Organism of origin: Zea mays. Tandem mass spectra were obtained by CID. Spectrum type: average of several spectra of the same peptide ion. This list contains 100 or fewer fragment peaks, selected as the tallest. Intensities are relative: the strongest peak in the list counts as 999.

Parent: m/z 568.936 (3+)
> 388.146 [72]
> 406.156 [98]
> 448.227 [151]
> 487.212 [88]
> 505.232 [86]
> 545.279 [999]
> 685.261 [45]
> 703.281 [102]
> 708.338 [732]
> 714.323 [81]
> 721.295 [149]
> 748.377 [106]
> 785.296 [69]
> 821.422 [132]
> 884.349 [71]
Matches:
1) EEFVSEYIYPC[+57.0215]LR, 99%
Molecular formula: C78H113N17O24S
Bonds covered: 6 of 12
Peak assignments: 388.146 is b3-H2O | 406.156 is b3 | 448.227 is y3 | 487.212 is b4-H2O | 545.279 is y4 | 703.281 is b6-H2O | 708.338 is y5 | 721.295 is b6 | 821.422 is y6 | 884.349 is b7